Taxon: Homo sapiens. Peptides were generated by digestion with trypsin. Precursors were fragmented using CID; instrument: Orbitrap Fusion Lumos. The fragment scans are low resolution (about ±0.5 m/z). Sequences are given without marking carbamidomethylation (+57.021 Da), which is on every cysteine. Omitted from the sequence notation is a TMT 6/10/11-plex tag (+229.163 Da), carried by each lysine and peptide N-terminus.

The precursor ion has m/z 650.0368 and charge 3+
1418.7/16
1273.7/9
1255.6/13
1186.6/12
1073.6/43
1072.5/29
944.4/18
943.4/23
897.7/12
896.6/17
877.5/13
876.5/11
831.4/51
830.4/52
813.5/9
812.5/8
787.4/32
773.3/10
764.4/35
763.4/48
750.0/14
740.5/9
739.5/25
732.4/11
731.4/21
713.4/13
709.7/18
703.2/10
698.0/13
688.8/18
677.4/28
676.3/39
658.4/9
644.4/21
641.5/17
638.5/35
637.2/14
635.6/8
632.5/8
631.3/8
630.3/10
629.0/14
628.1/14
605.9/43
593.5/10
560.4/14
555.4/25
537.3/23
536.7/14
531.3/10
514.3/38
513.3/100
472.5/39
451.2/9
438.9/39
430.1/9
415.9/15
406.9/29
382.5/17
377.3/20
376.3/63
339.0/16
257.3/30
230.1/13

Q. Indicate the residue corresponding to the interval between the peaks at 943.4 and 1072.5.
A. gap=129.1; residue=glutamate (E); residue mass=129.0

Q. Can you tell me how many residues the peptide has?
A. Length: 12 residues.

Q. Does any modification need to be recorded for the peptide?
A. No modification to report.

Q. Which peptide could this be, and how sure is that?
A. WDVTVLELSYHK [high, 99%]

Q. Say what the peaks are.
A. y1 +K (376.3) | y2 +H (513.3) | y2^2+ (257.3) | y3 +Y (676.3) | y3^2+ (339.0) | y4 +S (763.4) | y5 +L (876.5) | y5^2+ (438.9) | b2 +WD (531.3) | b3 +V (630.3) | b4 +T (731.4) | b5 +V (830.4) | b5^2+ (415.9) | b6 +L (943.4) | b6^2+ (472.5) | b7 +E (1072.5) | b7^2+ (536.7) | b8^2+ +L (593.5) | b9^2+ +S (637.2) | b11^2+ +YH (787.4) | y3-18 (658.4) | b4-18 (713.4) | b5-18 (812.5) | y10^2+ or b10-18^2+ (709.7) | parent-18^3+ (644.4) | y1 isotope (377.3) | y2 isotope (514.3) | b4 isotope (732.4) | b6 isotope (944.4)

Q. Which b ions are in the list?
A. b2, b3, b4, b5, b6, b7, b8, b9 and b11.

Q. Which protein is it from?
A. Parafibromin (CDC73, Q6P1J9), residues 492 to 503.

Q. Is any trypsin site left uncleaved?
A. No missed cleavages.